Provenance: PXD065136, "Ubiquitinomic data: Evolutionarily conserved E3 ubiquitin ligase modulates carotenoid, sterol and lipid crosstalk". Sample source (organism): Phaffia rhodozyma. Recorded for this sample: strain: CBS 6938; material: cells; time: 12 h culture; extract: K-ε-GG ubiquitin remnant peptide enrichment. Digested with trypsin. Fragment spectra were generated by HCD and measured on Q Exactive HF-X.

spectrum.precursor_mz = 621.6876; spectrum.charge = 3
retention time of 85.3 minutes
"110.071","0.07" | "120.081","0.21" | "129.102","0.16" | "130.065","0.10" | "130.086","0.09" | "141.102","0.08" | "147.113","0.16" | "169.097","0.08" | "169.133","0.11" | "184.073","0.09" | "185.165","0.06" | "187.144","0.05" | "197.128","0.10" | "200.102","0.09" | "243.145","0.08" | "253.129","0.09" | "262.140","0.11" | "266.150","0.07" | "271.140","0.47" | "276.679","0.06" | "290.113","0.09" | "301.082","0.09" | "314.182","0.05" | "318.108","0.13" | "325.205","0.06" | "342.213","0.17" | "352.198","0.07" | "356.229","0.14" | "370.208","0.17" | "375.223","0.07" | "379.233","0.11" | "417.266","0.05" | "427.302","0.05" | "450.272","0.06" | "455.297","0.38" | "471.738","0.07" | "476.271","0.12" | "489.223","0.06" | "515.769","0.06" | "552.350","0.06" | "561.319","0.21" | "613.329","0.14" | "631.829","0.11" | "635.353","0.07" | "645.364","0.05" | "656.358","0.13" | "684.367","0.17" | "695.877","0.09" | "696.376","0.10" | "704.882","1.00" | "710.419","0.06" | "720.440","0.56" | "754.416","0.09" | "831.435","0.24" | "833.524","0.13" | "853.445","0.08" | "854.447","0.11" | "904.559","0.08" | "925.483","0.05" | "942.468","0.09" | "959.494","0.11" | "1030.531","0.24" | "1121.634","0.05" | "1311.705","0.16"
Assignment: LK(gg)VPPAIAQFAHTLDK (prob. 0.99)
PTMs: a diglycine remnant of ubiquitin on K2 | Molecular formula: C86H139N23O23 | Share of listed intensity explained: 73% | Bond coverage: 14 of 15 | Protein: 60S ribosomal protein L8 (A0A0F7SPL4) | Protein positions: 71-86 | Taxon: Phaffia rhodozyma | Order taken from the database: L1-K2
Annotation:
imm. H: 110.071
imm. F: 120.081
y1-H2O: 129.102
y1-NH3: 130.086
internal PA-CO: 141.102
y1: 147.113
internal PA: 169.097
internal VP-CO: 169.133
internal VP: 197.128
internal AQ: 200.102
y2: 262.140
internal PPA: 266.150
b4²⁺: 276.679
b5²⁺: 325.205
internal K(gg)V: 342.213
internal HTL: 352.198
b2: 356.229
y3: 375.223
internal PPAI: 379.233
b7²⁺: 417.266
a3: 427.302
internal PPAIA: 450.272
b3: 455.297
y8-NH3²⁺: 471.738
y4: 476.271
y9²⁺: 515.769
b4: 552.350
y5: 613.329
y12²⁺: 656.358
y6: 684.367
y13-H2O²⁺: 695.877
y13-H2O²⁺ M+1: 696.376
y13²⁺: 704.882
b6: 720.440
y14²⁺: 754.416
y7: 831.435
b7: 833.524
b8: 904.559
y8-NH3: 942.468
y8: 959.494
y9: 1030.531
y12: 1311.705